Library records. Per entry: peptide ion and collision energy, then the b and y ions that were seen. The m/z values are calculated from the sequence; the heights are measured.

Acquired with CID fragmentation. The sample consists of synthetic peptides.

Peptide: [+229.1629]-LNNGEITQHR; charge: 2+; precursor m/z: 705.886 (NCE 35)
312.178 150 y2
327.688 10 y5 2+
343.254 450 b1
392.209 20 y6 2+
440.236 120 y3
457.297 240 b2
477.741 60 y8 2+
534.763 20 y9 2+
541.284 340 y4
571.340 270 b3
618.830 340 b9 2+
628.362 240 b4
654.368 919 y5
757.404 999 b5
783.411 120 y6
840.432 370 y7
870.488 500 b6
954.475 420 y8
971.536 310 b7
1068.518 929 y9
1099.594 719 b8
1236.653 909 b9

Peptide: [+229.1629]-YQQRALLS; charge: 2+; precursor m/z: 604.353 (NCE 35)
219.134 10 y2
393.234 80 b1
403.255 240 y4
408.240 10 y7 2+
438.748 160 b5 2+
495.290 410 b6 2+
521.292 110 b2
551.832 999 b7 2+
559.356 30 y5
649.351 60 b3
687.415 30 y6
805.452 10 b4
815.473 90 y7
876.489 10 b5
989.573 50 b6

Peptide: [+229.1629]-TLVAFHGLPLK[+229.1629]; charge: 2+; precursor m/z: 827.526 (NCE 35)
331.218 100 b1
376.276 390 y1
444.302 210 b2
447.292 20 y6 2+
449.771 10 b6 2+
478.282 30 b7 2+
489.360 50 y2
520.826 50 y7 2+
534.824 30 b8 2+
543.370 440 b3
556.345 20 y8 2+
583.350 30 b9 2+
586.413 999 y3
605.879 20 y9 2+
614.407 380 b4
639.892 20 b10 2+
662.421 120 y10 2+
699.497 180 y4
756.518 679 y5
761.476 490 b5
893.577 390 y6
898.535 390 b6
955.556 270 b7
1040.645 370 y7
1068.640 470 b8
1111.682 430 y8
1165.693 10 b9
1210.751 100 y9
1278.777 90 b10
1323.835 60 y10

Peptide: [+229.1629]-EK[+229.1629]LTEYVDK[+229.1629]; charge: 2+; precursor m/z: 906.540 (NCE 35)
359.213 80 b1
376.276 999 y1
377.221 210 y4 2+
491.303 160 y2
492.266 60 y6 2+
530.326 60 b5 2+
590.371 80 y3
611.858 80 b6 2+
661.392 40 b7 2+
716.471 230 b2
718.906 460 b8 2+
727.437 480 y8 2+
753.434 330 y4
829.555 509 b3
882.477 90 y5
930.602 70 b4
983.525 200 y6
1059.645 320 b5
1096.609 130 y7
1222.708 150 b6
1321.777 170 b7
1436.804 999 b8
1453.867 50 y8

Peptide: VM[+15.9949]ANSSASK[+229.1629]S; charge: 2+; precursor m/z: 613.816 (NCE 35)
247.111 202 b2
318.148 119 b3
432.191 155 b4
455.246 24 y7 2+
463.308 238 y2
490.764 107 y8 2+
519.223 155 b5
550.340 666 y3
561.295 999 b9 2+
564.282 155 y9 2+
606.255 345 b6
621.377 369 y4
677.292 119 b7
708.409 488 y5
764.324 48 b8
795.441 309 y6
909.484 297 y7
980.521 738 y8

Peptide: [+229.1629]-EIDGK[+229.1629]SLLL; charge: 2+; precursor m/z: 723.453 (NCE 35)
358.270 10 y3
359.213 150 b1
445.302 20 y4
472.297 120 b2
487.808 20 y7 2+
501.305 60 b5 2+
544.350 80 y8 2+
587.324 999 b3
601.363 360 b7 2+
644.345 190 b4
657.905 480 b8 2+
802.560 10 y5
859.581 809 y6
974.608 200 y7
1087.692 80 y8
1088.635 30 b6

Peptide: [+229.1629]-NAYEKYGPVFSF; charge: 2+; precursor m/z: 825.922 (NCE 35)
253.118 10 y2
344.213 30 b1
400.187 110 y3
528.272 10 b7 2+
537.269 10 y9 2+
576.798 10 b8 2+
578.314 70 b3
596.308 280 y5
618.800 70 y10 2+
626.332 110 b9 2+
653.329 270 y6
654.319 120 y11 2+
699.866 909 b10 2+
707.356 70 b4
743.382 999 b11 2+
816.393 220 y7
835.451 250 b5
998.514 460 b6
1055.536 410 b7
1073.530 30 y9
1251.657 260 b9
1398.725 20 b10

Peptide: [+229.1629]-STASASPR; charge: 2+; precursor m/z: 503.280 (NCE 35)
175.119 214 y1
272.172 143 y2
317.202 157 b1
359.204 86 y3
418.250 143 b2
430.241 214 y4
517.273 86 y5
576.319 200 b4
588.310 185 y6
647.356 542 b5
689.358 300 y7
734.388 999 b6
831.441 185 b7

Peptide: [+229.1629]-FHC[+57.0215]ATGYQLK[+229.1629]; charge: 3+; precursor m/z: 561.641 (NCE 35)
257.652 10 b2 2+
309.213 60 y3 2+
337.668 140 b3 2+
373.186 240 b4 2+
376.276 819 y1
377.239 150 b1
390.744 40 y4 2+
419.255 10 y5 2+
423.710 250 b5 2+
452.221 340 b6 2+
469.779 70 y6 2+
489.360 869 y2
505.298 20 y7 2+
514.298 140 b2
533.753 689 b7 2+
585.313 70 y8 2+
597.782 999 b8 2+
617.418 549 y3
653.842 50 y9 2+
654.324 819 b9 2+
674.328 30 b3
745.365 120 b4
780.482 110 y4
837.503 150 y5
846.413 50 b5
903.434 60 b6
938.551 70 y6
1009.588 10 y7
1066.498 80 b7

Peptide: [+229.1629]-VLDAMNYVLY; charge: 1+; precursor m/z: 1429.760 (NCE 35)
442.323 20 b2
557.297 200 y4
628.387 80 b4
759.427 110 b5
873.417 240 y7
1036.533 629 b7
1135.602 999 b8
1248.686 959 b9